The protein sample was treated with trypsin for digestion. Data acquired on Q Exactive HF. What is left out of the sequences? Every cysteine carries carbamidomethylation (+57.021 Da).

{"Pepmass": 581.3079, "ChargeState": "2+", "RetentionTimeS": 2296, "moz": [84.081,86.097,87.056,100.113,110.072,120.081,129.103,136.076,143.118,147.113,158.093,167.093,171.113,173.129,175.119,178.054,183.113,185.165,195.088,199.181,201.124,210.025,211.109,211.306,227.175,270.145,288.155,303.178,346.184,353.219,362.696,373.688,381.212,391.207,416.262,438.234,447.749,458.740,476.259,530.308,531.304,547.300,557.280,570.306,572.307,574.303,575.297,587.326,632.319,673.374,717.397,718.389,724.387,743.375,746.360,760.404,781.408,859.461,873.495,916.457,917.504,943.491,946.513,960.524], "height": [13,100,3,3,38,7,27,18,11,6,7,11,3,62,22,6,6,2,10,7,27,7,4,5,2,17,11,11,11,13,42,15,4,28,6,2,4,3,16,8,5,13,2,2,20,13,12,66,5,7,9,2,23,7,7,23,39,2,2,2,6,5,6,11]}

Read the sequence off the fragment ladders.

Neutral precursor mass: 1160.601 Da, from m/z 581.3079 at charge 2+.

y series, reading in from the C-terminus, initial value water plus a proton (19.018):
y1 175.119: +156.101 = R
y ion 303.178: +128.059 = a mass that would fit Q, or A + G
y ion 416.262: +113.084 = L/I
y ion 530.308: +114.046 = N
y ion 587.326: +57.018 = G
y ion 724.387: +137.061 = H
y ion 781.408: +57.021 = G
MH+ exceeds the last y ion by 380.20, corresponding to a gap (residues unknown)

The b ions, taken from the N-terminus, build up from a proton (1.007):
b ion 211.109: +210.102 = a gap (residues unknown)
b ion 381.212: +170.103 = a mass that would fit A + V, or G + L/I
b ion 438.234: +57.022 = G
b ion 575.297: +137.063 = H
b ion 632.319: +57.022 = G
b ion 746.360: +114.041 = N
b ion 916.457: +170.097 = a mass that would fit A + V, or G + L/I
Gap between the last b ion and the whole peptide (MH+, less water): 227.14 = a mass that would fit A + R, or L/I + N, or Q + V

The complement of y 303.178 lies 57.02 from b 916.457: G
The complement of y 175.119 lies 71.04 from b 916.457: A

These singly charged ions give only part of the sequence: {210.102}{170.103}GHGNLGAR. L is written for L/I.

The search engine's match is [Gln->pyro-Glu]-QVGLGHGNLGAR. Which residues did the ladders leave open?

210.102: [Gln->pyro-Glu]-QV, 210.100 by calculation
170.103: GL, 170.106 by calculation
Peptide mass: 1160.605 Da (calculated).

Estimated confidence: firm
Ions assigned: imm L/I = 86.097; y6 = 587.326; y7^2 = 362.696; y8 = 781.408; imm H = 110.072; y8^2 = 391.207; y7 = 724.387; y1 = 175.119; precursor-18^2 = 572.307; y10^2 = 476.259; b8^2 = 373.688; a4 = 353.219; a6 = 547.300; b6 = 575.297; internal GH-28 = 167.093; b6^2 = 288.155; y3 = 303.178; internal GL-28 = 143.118; internal GH = 195.088; y5 = 530.308; y1-17 = 158.093; b8 = 746.360; a2 = 183.113; y4 = 416.262; b7 = 632.319; b2 = 211.109; b4 = 381.212; y9^2 = 447.749; b10^2 = 458.740; imm N = 87.056; internal GL = 171.113; b6-18 = 557.280; b5 = 438.234; b10 = 916.457; y6-17 = 570.306